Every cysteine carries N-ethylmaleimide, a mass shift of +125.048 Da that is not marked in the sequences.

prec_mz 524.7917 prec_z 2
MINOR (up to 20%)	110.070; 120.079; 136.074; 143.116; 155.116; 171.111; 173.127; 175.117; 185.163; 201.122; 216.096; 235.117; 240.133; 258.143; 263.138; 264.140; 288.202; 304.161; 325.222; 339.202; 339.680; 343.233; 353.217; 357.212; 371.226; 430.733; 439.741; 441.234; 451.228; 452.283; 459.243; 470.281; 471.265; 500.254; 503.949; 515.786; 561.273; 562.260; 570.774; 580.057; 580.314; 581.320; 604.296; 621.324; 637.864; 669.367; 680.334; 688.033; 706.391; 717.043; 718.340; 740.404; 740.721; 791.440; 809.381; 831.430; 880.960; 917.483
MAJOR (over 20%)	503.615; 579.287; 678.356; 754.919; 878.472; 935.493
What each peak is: 175.117 (y_1) | 304.161 (y_2) | 451.228 (y_3) | 579.287 (y_4) | 678.356 (y_5) | 339.680 (y_5^2+) | 791.440 (y_6) | 878.472 (y_7) | 439.741 (y_7^2+) | 935.493 (y_8) | 171.111 (b_2) | 258.143 (b_3) | 371.226 (b_4) | 561.273 (y_4-H2O) | 562.260 (y_4-NH3) | 430.733 (y_7-H2O^2+) | 917.483 (y_8-H2O) | 459.243 (y_8-H2O^2+) | 240.133 (b_3-H2O) | 353.217 (b_4-H2O) | 452.283 (b_5-H2O) | 581.320 (b_6-NH3) | 143.116 (a_2) | 343.233 (a_4) | 515.786 (prec-H2O^2+) | 173.127 (int SI-CO) | 201.122 (int SI) | 357.212 (int GSIV) | 120.079 (imm(F))
Rank 1: LGSIVQFER (almost certain)
Modified residues: none; Chemical formula: C47H77N13O14; Error: -2.3 ppm; Bonds covered: 8 of 8; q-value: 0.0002; Taxon: Rhodotorula toruloides; Neutral mass: 1047.569 Da

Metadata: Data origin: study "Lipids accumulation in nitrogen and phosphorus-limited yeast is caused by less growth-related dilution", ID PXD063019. The study's record names Yarrowia lipolytica and Rhodotorula toruloides. Sample details: strain: IFO0880; material: cells; method: label-free data-dependent acquisition, Orbitrap Fusion Lumos. Proteins were digested with trypsin. Fragmentation was done with HCD.